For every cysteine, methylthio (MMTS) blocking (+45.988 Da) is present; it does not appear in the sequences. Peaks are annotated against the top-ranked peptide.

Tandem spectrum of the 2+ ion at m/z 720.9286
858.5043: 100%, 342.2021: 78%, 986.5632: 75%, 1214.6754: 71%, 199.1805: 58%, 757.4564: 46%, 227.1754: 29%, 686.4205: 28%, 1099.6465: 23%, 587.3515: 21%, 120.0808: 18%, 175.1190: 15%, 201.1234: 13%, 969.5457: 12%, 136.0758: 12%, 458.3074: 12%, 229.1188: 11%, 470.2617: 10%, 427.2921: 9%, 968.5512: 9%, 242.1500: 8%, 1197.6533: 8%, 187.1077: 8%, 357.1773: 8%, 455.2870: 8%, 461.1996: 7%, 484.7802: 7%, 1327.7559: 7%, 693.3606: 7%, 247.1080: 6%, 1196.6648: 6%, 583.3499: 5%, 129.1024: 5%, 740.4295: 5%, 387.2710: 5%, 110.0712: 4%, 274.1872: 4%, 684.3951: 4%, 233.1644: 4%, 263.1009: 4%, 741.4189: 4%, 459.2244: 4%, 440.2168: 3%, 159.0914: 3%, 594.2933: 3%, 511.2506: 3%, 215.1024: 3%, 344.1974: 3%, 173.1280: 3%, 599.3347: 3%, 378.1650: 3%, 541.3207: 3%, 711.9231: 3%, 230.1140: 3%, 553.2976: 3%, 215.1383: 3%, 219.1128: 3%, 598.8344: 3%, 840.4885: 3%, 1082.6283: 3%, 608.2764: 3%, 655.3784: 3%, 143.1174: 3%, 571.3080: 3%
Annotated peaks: y1 +R 175.1190 | y2 +V 274.1872 | y3 +L 387.2710 | y4 +A 458.3074 | y5 +E 587.3515 | y6 +V 686.4205 | y7 +A 757.4564 | y8 +T 858.5043 | y9 +Q 986.5632 | y10 +L 1099.6465 | y11 +D 1214.6754 | y12 +L 1327.7559 | b2 +IL 227.1754 | b3 +D 342.2021 | b4 +L 455.2870 | b5 +Q 583.3499 | b6 +T 684.3951 | y7-NH3 740.4295 | y8-H2O 840.4885 | y9-H2O 968.5512 | y9-NH3 969.5457 | y9-H2O^2 484.7802 | y10-NH3 1082.6283 | y10-H2O^2 541.3207 | y11-H2O 1196.6648 | y11-NH3 1197.6533 | y11-H2O^2 598.8344 | y12-H2O^2 655.3784 | a2 199.1805 | a4 427.2921 | precursor-H2O^2 711.9231 | internal LD-CO 201.1234 | internal LD 229.1188 | internal QT 230.1140 | internal LQ 242.1500 | internal DLQ 357.1773 | internal LDLQ 470.2617 | y11-H2O^2+i 599.3347
Best hit: ILDLQTAVEALVR - secure, 99%
Chemical formula: C64H113N17O20 | Calculated mass: 1439.8348 Da | Intensity explained: 85% | Cleavages seen: 12 of 12 | Protein match: Signal transducer and activator of transcription (Stat2, Q5XI26) | Location: 149-161

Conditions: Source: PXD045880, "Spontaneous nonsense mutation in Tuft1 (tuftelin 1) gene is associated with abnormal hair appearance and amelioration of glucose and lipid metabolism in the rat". Biological source: Rattus norvegicus. Experimental condition: strain: BXH6 recombinant inbred; material: liver; genotype: Tuft1 nonsense mutant. The protease here was trypsin. How were the spectra acquired? On Orbitrap Exploris 480, using HCD.